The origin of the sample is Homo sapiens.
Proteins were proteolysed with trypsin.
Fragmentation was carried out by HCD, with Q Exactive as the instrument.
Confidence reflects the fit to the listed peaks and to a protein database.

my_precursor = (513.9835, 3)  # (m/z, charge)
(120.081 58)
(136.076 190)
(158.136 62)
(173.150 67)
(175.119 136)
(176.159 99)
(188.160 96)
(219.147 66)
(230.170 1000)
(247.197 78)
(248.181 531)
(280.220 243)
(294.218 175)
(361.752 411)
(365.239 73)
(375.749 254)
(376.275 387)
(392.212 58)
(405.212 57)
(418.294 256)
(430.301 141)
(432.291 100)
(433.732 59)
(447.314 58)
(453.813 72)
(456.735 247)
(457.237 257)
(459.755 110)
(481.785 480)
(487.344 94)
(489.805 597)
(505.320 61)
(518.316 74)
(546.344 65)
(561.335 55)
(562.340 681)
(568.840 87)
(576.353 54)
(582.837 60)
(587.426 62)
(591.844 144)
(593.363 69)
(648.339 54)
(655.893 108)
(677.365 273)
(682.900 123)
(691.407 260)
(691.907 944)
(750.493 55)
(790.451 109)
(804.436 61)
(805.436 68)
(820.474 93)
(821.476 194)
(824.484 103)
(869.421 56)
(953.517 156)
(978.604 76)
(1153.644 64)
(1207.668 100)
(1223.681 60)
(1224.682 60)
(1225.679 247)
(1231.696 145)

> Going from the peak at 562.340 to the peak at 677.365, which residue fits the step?
Here the gap is 115.025, a match for aspartate (D) with its residue mass of 115.027.

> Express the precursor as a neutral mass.
1538.929 Da, calculated as (m/z − 1.00728) × 3.

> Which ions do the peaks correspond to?
y1 376.28
y2 505.32
y3 562.34
y4 677.37
y5 790.45
y6 953.52
b1 587.43
b1(2+) 294.22
b2 750.49
b2(2+) 375.75
b3(2+) 432.29
b4 978.60
b4(2+) 489.81
b5(2+) 518.32
b6(2+) 582.84
immonium Y 136.08
whole tag 230.17

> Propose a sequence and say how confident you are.
[+229.1629]-K[+229.1629]YIDGEK[+229.1629] (secure)

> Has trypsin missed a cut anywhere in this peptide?
1, after K1.